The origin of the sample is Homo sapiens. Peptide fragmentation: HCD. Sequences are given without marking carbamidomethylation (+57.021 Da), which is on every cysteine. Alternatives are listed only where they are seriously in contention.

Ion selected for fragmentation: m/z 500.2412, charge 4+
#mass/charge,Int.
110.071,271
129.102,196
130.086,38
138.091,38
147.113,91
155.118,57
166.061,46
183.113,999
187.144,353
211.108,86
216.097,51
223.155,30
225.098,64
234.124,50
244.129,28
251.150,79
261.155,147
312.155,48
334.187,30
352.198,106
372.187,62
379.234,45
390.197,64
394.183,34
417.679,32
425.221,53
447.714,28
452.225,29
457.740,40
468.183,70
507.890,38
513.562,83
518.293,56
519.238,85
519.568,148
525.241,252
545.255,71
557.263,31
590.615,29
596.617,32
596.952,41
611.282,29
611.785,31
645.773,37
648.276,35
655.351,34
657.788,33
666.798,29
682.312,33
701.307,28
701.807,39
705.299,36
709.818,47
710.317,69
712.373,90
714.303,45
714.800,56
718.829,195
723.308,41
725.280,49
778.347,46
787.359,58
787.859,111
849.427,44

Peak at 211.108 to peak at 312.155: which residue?
The observed gap, 101.047, agrees with the residue mass of threonine (T), 101.048.

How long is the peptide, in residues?
17 residues in total.

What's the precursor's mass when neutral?
1996.936 Da, from (m/z − 1.00728) × 4.

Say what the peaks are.
147.11: y1; 261.16: y2; 390.20: y3; 518.29: y4; 655.35: y5; 712.37: y6; 849.43: y7; 425.22: y7^2; 611.28: y10^2; 718.83: y12^2; 787.36: y13^2; 525.24: y13^3; 596.62: y15^3; 447.71: y15^4; 211.11: b2; 312.16: b3; 129.10: y1-18; 130.09: y1-17; 244.13: y2-17; 372.19: y3-18; 545.26: y9-17^2; 666.80: y11-17^2; 709.82: y12-18^2; 710.32: y12-17^2; 778.35: y13-18^2; 183.11: a2; 216.10: internal SQ; 223.16: internal IH-28; 225.10: internal HS; 251.15: internal IH; 334.19: internal TIH-18; 352.20: internal TIH; 452.23: internal GHKE; 468.18: internal HSQD; 110.07: imm. H; 596.95: y15^3 M+1; 611.79: y10^2 M+1

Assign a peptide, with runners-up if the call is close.
(-17.03)-QVTIHSQDQEHGHKENK - secure, 99%